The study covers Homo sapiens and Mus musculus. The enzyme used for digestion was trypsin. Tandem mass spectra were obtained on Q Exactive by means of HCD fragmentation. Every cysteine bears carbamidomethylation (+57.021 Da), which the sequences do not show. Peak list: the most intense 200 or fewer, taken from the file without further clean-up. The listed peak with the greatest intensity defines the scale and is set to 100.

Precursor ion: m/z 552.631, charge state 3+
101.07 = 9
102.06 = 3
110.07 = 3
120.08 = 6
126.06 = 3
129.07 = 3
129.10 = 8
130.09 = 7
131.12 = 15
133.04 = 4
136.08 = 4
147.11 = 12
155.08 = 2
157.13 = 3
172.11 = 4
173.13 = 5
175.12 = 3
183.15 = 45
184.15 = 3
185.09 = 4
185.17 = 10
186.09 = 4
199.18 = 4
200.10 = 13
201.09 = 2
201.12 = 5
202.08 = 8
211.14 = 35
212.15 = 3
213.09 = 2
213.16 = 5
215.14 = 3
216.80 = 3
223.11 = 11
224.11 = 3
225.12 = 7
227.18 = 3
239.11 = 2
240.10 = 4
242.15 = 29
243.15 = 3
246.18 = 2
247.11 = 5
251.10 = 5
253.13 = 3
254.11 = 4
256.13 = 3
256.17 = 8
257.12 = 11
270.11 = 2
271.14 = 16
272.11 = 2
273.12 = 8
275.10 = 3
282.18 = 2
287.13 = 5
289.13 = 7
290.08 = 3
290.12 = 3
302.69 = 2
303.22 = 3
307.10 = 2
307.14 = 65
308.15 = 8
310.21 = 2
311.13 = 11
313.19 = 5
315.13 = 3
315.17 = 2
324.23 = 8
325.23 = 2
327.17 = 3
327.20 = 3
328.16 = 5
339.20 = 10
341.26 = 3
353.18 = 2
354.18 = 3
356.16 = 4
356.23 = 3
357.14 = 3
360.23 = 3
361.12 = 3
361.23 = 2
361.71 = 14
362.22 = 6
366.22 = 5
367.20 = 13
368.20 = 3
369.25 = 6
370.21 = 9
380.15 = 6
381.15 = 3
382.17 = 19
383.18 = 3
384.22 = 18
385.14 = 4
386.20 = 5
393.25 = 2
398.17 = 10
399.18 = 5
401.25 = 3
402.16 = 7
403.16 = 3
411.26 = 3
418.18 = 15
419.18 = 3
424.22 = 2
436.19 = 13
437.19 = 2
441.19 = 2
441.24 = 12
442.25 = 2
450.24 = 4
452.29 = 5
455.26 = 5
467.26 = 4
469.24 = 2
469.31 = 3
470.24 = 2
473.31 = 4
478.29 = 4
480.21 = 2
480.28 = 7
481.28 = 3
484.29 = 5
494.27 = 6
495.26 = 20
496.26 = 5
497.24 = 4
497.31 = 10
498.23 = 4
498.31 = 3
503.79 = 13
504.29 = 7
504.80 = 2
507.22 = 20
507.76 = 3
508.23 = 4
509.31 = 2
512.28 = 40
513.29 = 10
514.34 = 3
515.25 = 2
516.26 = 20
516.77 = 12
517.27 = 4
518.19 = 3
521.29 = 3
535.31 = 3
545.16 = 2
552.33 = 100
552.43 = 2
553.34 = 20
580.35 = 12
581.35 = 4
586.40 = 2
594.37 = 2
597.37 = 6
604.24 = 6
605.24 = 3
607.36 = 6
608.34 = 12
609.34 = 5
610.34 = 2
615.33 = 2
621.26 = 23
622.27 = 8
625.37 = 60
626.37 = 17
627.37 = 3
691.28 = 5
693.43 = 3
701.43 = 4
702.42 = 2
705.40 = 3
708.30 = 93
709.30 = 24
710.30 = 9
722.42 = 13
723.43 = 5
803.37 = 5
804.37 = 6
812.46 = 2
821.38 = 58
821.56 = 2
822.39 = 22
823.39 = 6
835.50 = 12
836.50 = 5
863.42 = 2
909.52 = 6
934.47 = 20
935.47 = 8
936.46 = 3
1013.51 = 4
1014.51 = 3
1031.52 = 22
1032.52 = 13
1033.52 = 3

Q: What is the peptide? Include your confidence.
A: LQQAALPLLSNAECK
Conf.: 0.99

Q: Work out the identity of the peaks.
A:
- 708.30: y6
- 307.14: y2
- 625.37: b6
- 821.38: y7
- 183.15: int(LP-CO)
- 512.28: b5
- 211.14: int(LP)
- 242.15: b2
- 709.30: y6 M+1
- 621.26: y5
- 1031.52: y9
- 822.39: y7 M+1
- 516.26: y9++
- 507.22: y4
- 495.26: b5-NH3
- 934.47: y8
- 384.22: int(QAAL)
- 626.37: b6 M+1
- 271.14: int(QAA)
- 418.18: y3-H2O
- 436.19: y3
- 1032.52: y9 M+1
- 722.42: b7
- 200.10: int(QA)
- 835.50: b8
- 147.11: y1
- 441.24: b4
- 516.77: y9++ M+1
- 608.34: b6-NH3
- 311.13: y5++
- 257.12: int(QQ)
- 513.29: b5 M+1
- 101.07: imm Q
- 710.30: y6 M+2
- 370.21: b3
- 308.15: y2 M+1
- 129.10: y1-H2O
- 324.23: int(LPL)
- 622.27: y5 M+1
- 202.08: int(SN)
- 935.47: y8 M+1
- 256.17: int(AAL)
- 273.12: int(SNA)
- 130.09: y1-NH3
- 225.12: b2-NH3
- 289.13: y2-H2O
- 402.16: int(SNAE)
- 494.27: b5-H2O
- 597.37: a6
- 604.24: y5-NH3
- 607.36: b6-H2O
- 823.39: y7 M+2
- 691.28: y6-NH3
- 201.12: int(LS)
- 609.34: b6-NH3 M+1
- 484.29: a5
- 803.37: y7-H2O
- 173.13: int(LS-CO)
- 496.26: b5-NH3 M+1
- 723.43: b7 M+1
- 386.20: int(LSNA)
- 836.50: b8 M+1
- 328.16: int(QQA)
- 199.18: int(LL-CO)
- 1013.51: y9-H2O
- 133.04: imm C(cam)
- 517.27: y9++ M+2
- 254.11: y4++
- 186.09: int(NA)
- 172.11: int(QA-CO)
- 508.23: y4 M+1
- 1014.51: y9-H2O M+1
- 290.08: int(EC)
- 102.06: imm E
- 184.15: int(LP-CO) M+1
- 290.12: y2-NH3
- 361.12: int(AEC)
- 627.37: b6 M+2
- 411.26: int(PLLS)
- 705.40: b7-NH3
- 243.15: b2 M+1
- 419.18: y3-H2O M+1
- 315.13: int(NAE)
- 212.15: int(LP) M+1
- 403.16: int(SNAE) M+1
- 1033.52: y9 M+2
- 227.18: int(LL)
- 605.24: y5-NH3 M+1
- 442.25: b4 M+1
- 424.22: b4-NH3
- 201.09: int(AE)
- 610.34: b6-NH3 M+2
- 437.19: y3 M+1
- 282.18: int(ALP)
- 353.18: b3-NH3
- 325.23: int(LPL) M+1
- 315.17: int(LSN)

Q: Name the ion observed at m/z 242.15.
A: The peak at m/z 242.15 is assigned to b2, which represents the first 2 residues (LQ), charge 1+.

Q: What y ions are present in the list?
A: y1, y2, y3, y4, y5, y6, y7, y8 and y9.

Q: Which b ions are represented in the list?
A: b2, b3, b4, b5, b6, b7 and b8.